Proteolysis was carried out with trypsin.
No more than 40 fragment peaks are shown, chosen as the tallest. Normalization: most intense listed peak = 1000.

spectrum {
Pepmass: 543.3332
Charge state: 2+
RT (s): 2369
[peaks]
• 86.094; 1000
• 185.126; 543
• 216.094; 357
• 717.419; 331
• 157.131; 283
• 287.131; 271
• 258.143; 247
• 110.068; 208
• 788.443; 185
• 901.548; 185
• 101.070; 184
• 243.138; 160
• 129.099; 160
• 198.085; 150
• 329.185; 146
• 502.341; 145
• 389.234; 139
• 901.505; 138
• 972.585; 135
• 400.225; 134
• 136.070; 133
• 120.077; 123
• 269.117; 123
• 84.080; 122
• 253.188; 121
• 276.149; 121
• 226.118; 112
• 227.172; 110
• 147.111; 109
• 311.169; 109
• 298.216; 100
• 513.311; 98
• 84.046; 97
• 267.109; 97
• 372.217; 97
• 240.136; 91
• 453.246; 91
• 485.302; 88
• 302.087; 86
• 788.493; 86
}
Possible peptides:
* IALASQLLEK [0.35]
* IALASQILEK [0.30]
* IAIASQLLEK [0.30]
These differ only by I and L, which have the same mass.
Observed mass: 1084.652 Da
Fragment annotation (top candidate): 84.046 [immonium E-H2O], 84.080 [immonium K-NH3], 86.094 [immonium L/I], 101.070 [immonium Q], 147.111 [y1], 157.131 [a2], 185.126 [b2], 258.143 [y2-H2O], 298.216 [b3], 372.217 [y3-NH3], 389.234 [y3], 485.302 [y4-NH3], 717.419 [y6], 788.443 [y7], 901.548 [y8], 972.585 [y9]